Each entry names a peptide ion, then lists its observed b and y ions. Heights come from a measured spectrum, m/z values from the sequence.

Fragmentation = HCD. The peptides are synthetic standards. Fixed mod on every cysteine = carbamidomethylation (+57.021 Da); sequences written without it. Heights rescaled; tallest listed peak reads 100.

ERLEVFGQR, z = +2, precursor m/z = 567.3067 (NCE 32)
175.12 36 y1
286.15 19 b2
303.18 2 y2
314.18 1 b5^2
360.20 13 y3
387.71 1 b6^2
399.24 4 b3
416.22 1 b7^2
424.73 1 y7^2
502.79 100 y8^2
507.27 27 y4
528.28 21 b4
606.34 30 y5
627.35 18 b5
735.38 21 y6
774.41 17 b6
831.44 14 b7
848.46 36 y7
959.49 15 b8

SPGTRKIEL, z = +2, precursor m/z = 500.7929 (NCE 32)
132.10 14 y1
185.09 17 b2
242.11 5 b3
370.72 16 b7^2
408.75 17 y7^2
435.25 43 b8^2
457.28 100 y8^2
499.26 6 b5
627.36 24 b6
740.44 25 b7
759.47 10 y6
816.49 81 y7
869.48 7 b8
913.55 14 y8

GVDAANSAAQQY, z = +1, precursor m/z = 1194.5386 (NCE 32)
157.10 21 b2
182.08 50 y1
272.12 100 b3
310.14 76 y2
343.16 78 b4
414.20 87 b5
438.20 32 y3
528.24 24 b6
615.27 51 b7
686.31 44 b8
757.35 51 b9
885.41 22 b10

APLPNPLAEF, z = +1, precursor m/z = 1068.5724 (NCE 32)
166.09 2 y1
169.10 15 b2
282.18 56 b3
295.13 3 y2
366.17 7 y3
379.23 8 b4
479.25 2 y4
493.28 72 b5
576.30 100 y5
590.33 6 b6
690.35 4 y6
703.41 14 b7
774.45 11 b8
787.40 40 y7
900.48 4 y8
903.49 8 b9
997.54 2 y9

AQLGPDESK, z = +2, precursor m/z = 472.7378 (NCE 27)
147.11 2 y1
200.10 92 b2
234.14 6 y2
288.14 2 y5^2
313.19 13 b3
316.65 2 y6^2
363.19 3 y3
370.21 2 b4
373.19 2 y7^2
437.22 4 y8^2
478.21 2 y4
575.27 15 y5
632.29 64 y6
745.37 100 y7

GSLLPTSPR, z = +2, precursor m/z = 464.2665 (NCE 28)
145.06 1 b2
175.12 1 y1
258.14 25 b3
272.17 1 y2
279.16 15 y5^2
335.70 4 y6^2
359.20 1 y3
371.23 6 b4
460.25 3 y4
557.30 100 y5
670.39 8 y6
783.47 1 y7

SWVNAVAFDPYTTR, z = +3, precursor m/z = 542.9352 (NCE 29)
175.12 4 y1
274.12 21 b2
319.17 63 y5^2
373.19 5 b3
376.68 4 y6^2
377.21 20 y3
487.23 5 b4
540.28 29 y4
558.27 28 b5
637.33 100 y5
657.34 11 b6
728.37 10 b7
752.36 22 y6
899.43 16 y7
970.46 15 y8

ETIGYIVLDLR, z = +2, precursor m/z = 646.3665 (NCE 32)
175.12 9 y1
231.10 25 b2
288.20 75 y2
344.18 2 b3
364.74 1 y6^2
401.20 6 b4
403.23 13 y3
446.27 1 y7^2
516.31 25 y4
531.32 1 y9^2
564.27 3 b5
615.38 75 y5
677.35 1 b6
728.47 84 y6
776.42 1 b7
891.53 31 y7
948.55 100 y8
1061.64 24 y9
1162.68 1 y10

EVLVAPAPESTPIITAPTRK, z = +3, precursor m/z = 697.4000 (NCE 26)
147.11 5 y1
229.12 13 b2
342.20 19 b3
441.27 11 b4
501.31 2 y4
512.31 7 b5
673.40 2 y6
705.90 35 y13^2
741.42 6 y14^2
789.95 100 y15^2
825.46 62 y16^2
875.00 14 y17^2
931.54 12 y18^2

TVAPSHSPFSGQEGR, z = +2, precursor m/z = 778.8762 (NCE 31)
175.12 6 y1
201.12 22 b2
232.14 10 y2
272.16 10 b3
546.26 2 y5
551.26 17 y10^2
593.30 8 b6
594.77 5 y11^2
633.30 3 y6
643.30 100 y12^2
678.82 75 y13^2
680.34 13 b7
780.36 2 y7
877.42 67 y8
964.45 47 y9
1101.51 10 y10
1188.54 10 y11
1285.59 23 y12
1325.61 2 b13
1356.63 7 y13

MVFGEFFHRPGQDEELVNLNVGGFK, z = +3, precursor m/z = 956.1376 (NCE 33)
147.11 41 y1
231.12 80 b2
294.18 28 y2
351.20 40 y3
408.22 100 y4
507.29 45 y5
621.34 47 y6
734.42 28 y7
774.86 19 b13^2
848.46 54 y8
858.43 18 y16^2
903.90 19 b15^2
936.48 14 y17^2
947.53 33 y9
960.44 13 b16^2
995.44 13 b8
1005.01 30 y18^2
1009.98 17 b17^2
1060.61 9 y10
1067.00 11 b18^2
1078.55 14 y19^2
1123.54 15 b19^2
1152.08 24 y20^2
1180.56 9 b20^2
1245.11 14 y22^2
1318.65 39 y23^2
1715.86 9 y16

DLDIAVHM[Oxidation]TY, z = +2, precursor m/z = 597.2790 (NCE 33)
182.08 12 y1
229.12 78 b2
283.13 3 y2
344.15 100 b3
425.71 1 y7^2
430.16 12 y3
457.23 8 b4
528.27 8 b5
567.22 64 y4
627.33 2 b6
666.29 20 y5
737.33 44 y6
764.39 3 b7
850.41 17 y7
911.43 3 b8
965.44 31 y8
1012.48 3 b9

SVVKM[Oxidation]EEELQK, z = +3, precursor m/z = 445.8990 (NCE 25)
147.11 3 y1
187.11 16 b2
275.17 2 y2
286.18 1 b3
345.68 1 b6^2
388.26 3 y3
410.20 1 b7^2
414.27 1 b4
461.71 1 y7^2
474.72 1 b8^2
517.30 5 y4
525.76 16 y8^2
531.26 1 b9^2
561.31 1 b5
575.29 100 y9^2
624.83 3 y10^2
646.34 2 y5
690.35 1 b6
775.38 2 y6
819.39 1 b7
922.42 8 y7
948.43 1 b8
1050.51 1 y8
1061.52 1 b9

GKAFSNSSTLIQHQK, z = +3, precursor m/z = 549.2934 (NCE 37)
147.11 26 y1
186.12 69 b2
257.16 41 b3
275.17 29 y2
327.19 12 y5^2
346.67 4 b7^2
383.73 6 y6^2
404.23 12 b4
412.23 100 y3
540.29 59 y4
578.31 7 y10^2
605.30 14 b6
621.83 11 y11^2
653.37 84 y5
692.34 11 b7
695.36 10 y12^2
730.88 7 y13^2
766.46 45 y6
867.50 33 y7
880.42 14 b9
954.54 19 y8
993.50 10 b10
1041.57 15 y9
1242.64 11 y11